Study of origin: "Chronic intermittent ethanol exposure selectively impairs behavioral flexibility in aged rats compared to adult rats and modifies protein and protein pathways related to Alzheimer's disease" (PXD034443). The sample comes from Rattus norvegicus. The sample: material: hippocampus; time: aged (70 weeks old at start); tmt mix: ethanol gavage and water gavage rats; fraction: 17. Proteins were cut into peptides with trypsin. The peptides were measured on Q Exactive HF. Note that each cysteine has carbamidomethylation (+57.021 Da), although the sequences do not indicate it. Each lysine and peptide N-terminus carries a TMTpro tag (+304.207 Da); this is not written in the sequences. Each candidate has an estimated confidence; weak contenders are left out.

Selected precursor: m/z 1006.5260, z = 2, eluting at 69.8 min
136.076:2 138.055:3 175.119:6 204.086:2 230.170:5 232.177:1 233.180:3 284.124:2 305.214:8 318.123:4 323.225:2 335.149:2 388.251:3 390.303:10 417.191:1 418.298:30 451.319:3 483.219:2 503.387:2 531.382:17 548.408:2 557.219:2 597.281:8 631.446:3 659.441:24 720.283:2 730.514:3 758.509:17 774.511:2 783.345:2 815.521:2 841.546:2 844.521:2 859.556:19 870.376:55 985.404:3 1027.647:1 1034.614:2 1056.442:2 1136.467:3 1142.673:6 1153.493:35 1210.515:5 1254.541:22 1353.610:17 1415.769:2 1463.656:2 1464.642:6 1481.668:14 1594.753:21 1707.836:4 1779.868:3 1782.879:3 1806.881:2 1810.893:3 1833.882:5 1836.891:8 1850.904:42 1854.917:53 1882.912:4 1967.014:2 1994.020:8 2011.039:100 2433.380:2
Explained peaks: 136.076 is imm Y | 175.119 is y1 | 284.124 is internal-PAD | 305.214 is cleaved tag | 318.123 is y2-NH3 | 335.149 is y2 | 390.303 is a1 | 417.191 is y3-NH3 | 418.298 is b1 | 503.387 is a2 | 531.382 is b2 | 557.219 is internal-PADSGE | 597.281 is y4 | 631.446 is a3 | 659.441 is b3 | 730.514 is a4 | 758.509 is b4 | 783.345 is y6 | 841.546 is b5-H2O | 859.556 is b5 | 870.376 is y7 | 985.404 is y8 | 1027.647 is b7 | 1056.442 is y9 | 1136.467 is y10-NH3 | 1142.673 is b8 | 1153.493 is y10 | 1254.541 is y11 | 1353.610 is y12 | 1415.769 is b11 | 1463.656 is y13-H2O | 1464.642 is y13-NH3 | 1481.668 is y13 | 1594.753 is y14
First choice: LLQVTPADSGEYVCR (confidence 0.99)
Modifications: only the fixed ones | Elemental formula: C81[13C]7H143N21[15N]2O28S | Theoretical neutral mass: 2011.0369 Da | Mass error: +0.3 ppm | Matched intensity: 56% | Backbone bonds with an ion: 12 of 14 | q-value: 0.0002 | Protein match: Heparan sulfate proteoglycan 2 (Hspg2, F1LTJ5) | Residues: 2506-2520 | Species: Rattus norvegicus | Residues whose order the peaks leave open: G10-E11, Y12-V13